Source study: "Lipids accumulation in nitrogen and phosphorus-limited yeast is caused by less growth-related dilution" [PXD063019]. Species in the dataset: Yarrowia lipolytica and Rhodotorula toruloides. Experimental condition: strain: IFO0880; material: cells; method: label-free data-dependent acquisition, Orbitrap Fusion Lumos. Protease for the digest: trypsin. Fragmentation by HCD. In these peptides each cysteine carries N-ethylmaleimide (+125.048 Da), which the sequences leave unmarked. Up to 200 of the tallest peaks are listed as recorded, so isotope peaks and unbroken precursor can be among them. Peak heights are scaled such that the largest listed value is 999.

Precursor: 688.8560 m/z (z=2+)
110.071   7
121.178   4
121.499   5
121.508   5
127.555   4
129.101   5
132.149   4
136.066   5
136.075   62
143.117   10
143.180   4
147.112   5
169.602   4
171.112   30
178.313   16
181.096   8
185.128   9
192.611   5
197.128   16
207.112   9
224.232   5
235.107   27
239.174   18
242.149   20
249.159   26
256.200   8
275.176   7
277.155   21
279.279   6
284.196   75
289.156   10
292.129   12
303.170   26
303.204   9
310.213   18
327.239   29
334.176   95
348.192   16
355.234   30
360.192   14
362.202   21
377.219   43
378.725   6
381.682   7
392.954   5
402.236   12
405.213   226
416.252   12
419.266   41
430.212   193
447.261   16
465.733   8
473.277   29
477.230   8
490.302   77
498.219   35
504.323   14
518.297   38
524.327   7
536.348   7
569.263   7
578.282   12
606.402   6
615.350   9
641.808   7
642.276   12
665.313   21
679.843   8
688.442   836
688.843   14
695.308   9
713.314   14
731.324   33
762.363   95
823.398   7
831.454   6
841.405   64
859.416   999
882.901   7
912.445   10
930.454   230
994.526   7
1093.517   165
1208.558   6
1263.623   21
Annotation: 859.416 = y9; 930.454 = y10; 405.213 = internal GIYA; 430.212 = y9^2; 1093.517 = y11; 762.363 = y8; 334.176 = internal GIY; 490.302 = a5; 284.196 = b3; 841.405 = y9-18; 136.075 = immonium Y; 419.266 = a4; 518.297 = b5; 498.219 = internal PPSTD; 171.112 = b2; 235.107 = internal YA; 249.159 = internal IY-28; 1263.623 = y13; 277.155 = internal IY; 362.202 = y4; 665.313 = y7; 447.261 = b4; 348.192 = internal IYA; 578.282 = y6; 143.117 = a2; 912.445 = y10-18; 615.350 = b6; 207.112 = internal YA-28; 465.733 = y10^2; 477.230 = y5; 256.200 = a3; 381.682 = y8^2; 147.112 = y1; 129.101 = y1-18
Candidate sequences: {"IGIYAPPSTDGSAK": "99%"}
Modified residues: none
Molecular formula: C61H97N15O21
Calculated mass: 1375.6983 Da
Explained intensity: 65%
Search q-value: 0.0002
Residues the ladder does not order: G11-A13